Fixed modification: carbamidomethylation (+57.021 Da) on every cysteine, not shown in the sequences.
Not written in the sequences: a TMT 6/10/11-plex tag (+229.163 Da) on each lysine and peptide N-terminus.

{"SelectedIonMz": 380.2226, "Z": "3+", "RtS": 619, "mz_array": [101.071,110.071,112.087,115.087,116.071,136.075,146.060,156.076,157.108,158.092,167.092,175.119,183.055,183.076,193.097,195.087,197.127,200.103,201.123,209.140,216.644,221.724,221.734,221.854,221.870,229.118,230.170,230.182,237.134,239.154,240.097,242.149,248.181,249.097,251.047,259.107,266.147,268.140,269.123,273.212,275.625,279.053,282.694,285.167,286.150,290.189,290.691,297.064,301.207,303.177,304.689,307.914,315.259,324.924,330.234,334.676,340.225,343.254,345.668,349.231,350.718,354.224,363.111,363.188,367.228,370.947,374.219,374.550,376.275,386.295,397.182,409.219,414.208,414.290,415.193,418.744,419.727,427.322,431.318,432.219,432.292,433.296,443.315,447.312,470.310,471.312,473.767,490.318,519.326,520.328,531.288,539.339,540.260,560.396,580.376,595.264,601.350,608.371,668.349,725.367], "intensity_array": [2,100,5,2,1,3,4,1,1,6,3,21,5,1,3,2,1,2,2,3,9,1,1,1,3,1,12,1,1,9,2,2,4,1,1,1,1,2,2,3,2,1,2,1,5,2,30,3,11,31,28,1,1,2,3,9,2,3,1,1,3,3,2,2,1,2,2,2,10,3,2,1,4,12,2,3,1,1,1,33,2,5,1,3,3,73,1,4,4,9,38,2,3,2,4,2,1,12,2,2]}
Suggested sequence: ALGHVEQR (very high)
Theoretical neutral mass: 1137.6457 Da
Mass error: +0.2 ppm
Matched intensity: 71%
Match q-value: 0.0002
Precursor neutral mass: 1137.646 Da
Stretches of unproven order: none
Fragment annotation: 175.119: y1, 303.177: y2, 432.219: y3, 531.288: y4, 266.147: y4²⁺, 668.349: y5, 334.676: y5²⁺, 725.367: y6, 363.188: y6²⁺, 419.727: y7²⁺, 301.207: b1, 414.290: b2, 471.312: b3, 608.371: b4, 304.689: b4²⁺, 354.224: b5²⁺, 418.744: b6²⁺, 157.108: y1-H2O, 158.092: y1-NH3, 285.167: y2-H2O, 286.150: y2-NH3, 414.208: y3-H2O, 415.193: y3-NH3, 473.767: b7-H2O²⁺, 273.212: a1, 386.295: a2, 443.315: a3, 580.376: a4, 374.219: prec-H2O³⁺, 374.550: prec-NH3³⁺, 167.092: GH-CO internal, 195.087: GH internal, 201.123: VE-CO internal, 209.140: HV-CO internal, 229.118: VE internal, 237.134: HV internal, 101.071: immonium Q, 110.071: immonium H, 112.087: immonium R-NH3, 230.170: whole tag

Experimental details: Taxon: Oceanidesulfovibrio marinus. Proteins were digested with trypsin. Peptides were fragmented with HCD and the spectra were recorded on Q Exactive Plus.